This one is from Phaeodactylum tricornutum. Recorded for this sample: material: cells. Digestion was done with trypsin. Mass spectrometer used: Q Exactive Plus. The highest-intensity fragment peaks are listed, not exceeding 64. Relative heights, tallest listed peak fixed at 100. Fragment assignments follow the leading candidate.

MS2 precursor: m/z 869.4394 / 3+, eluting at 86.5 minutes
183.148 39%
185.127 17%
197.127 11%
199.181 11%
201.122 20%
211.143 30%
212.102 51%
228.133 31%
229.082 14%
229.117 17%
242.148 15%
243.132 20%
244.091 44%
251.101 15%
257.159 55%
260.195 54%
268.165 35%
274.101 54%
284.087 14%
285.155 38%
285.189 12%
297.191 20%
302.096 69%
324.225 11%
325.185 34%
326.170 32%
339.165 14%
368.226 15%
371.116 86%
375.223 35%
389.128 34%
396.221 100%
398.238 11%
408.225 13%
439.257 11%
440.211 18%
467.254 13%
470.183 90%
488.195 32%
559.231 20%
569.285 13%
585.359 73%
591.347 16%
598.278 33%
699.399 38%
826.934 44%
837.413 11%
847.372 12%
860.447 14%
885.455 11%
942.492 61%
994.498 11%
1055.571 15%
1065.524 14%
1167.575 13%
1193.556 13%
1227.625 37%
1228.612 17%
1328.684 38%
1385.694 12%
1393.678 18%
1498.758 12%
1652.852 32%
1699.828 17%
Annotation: 260.195 (y2 +IK), 375.223 (y3 +D), 585.359 (y5 +PL), 699.399 (y6 +N), 942.492 (y8 +GW), 1055.571 (y9 +L), 1227.625 (y11 +GD), 1328.684 (y12 +T), 1498.758 (y14 +GL), 1652.852 (y16 +PG), 826.934 (y16++), 302.096 (b2 +[Carbamidomethyl]-DE), 389.128 (b3 +S), 488.195 (b4 +V), 559.231 (b5 +A), 284.087 (b2-H2O), 371.116 (b3-H2O), 470.183 (b4-H2O), 274.101 (a2), 183.148 (internal PL-CO), 201.122 (internal DL-CO), 211.143 (internal PL), 212.102 (internal NP), 228.133 (internal GGL), 229.117 (internal DL), 242.148 (internal LQ), 268.165 (internal VAP), 325.185 (internal NPL), 326.170 (internal PLD), 396.221 (internal PGLQ), 440.211 (internal NPLD)
Potential peptides:
  [Carbamidomethyl]-DESVAPGLQPGGLTGDLGWNPLDIK (0.45)
  DE[Carbamidomethyl]SVAPGLQPGGLTGDLGWNPLDIK (0.15)
  D[Carbamidomethyl]ESVAPGLQPGGLTGDLGWNPLDIK (0.15)
These differ only in where the modification sits.